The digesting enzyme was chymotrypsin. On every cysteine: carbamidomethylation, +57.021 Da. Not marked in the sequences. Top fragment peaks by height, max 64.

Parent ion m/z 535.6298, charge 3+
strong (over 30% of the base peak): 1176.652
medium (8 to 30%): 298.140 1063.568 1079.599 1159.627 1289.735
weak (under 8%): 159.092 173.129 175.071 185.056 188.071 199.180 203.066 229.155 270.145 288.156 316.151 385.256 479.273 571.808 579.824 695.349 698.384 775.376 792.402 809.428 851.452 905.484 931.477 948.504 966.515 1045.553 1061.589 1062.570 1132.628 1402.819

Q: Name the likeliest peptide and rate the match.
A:
1) DSIIPPQRPTDRPL (very high)

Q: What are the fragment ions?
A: {"229.16": "y(2)", "385.26": "y(3)", "698.38": "y(6)", "1079.60": "y(9)", "1176.65": "y(10)", "1289.74": "y(11)", "1402.82": "y(12)", "203.07": "b(2)", "316.15": "b(3)", "1061.59": "y(9)-H2O", "1062.57": "y(9)-NH3", "1159.63": "y(10)-NH3", "579.82": "y(10)-H2O²⁺", "185.06": "b(2)-H2O", "298.14": "b(3)-H2O", "175.07": "a(2)", "288.16": "a(3)", "479.27": "internal PPQR", "695.35": "internal PQRPTD"}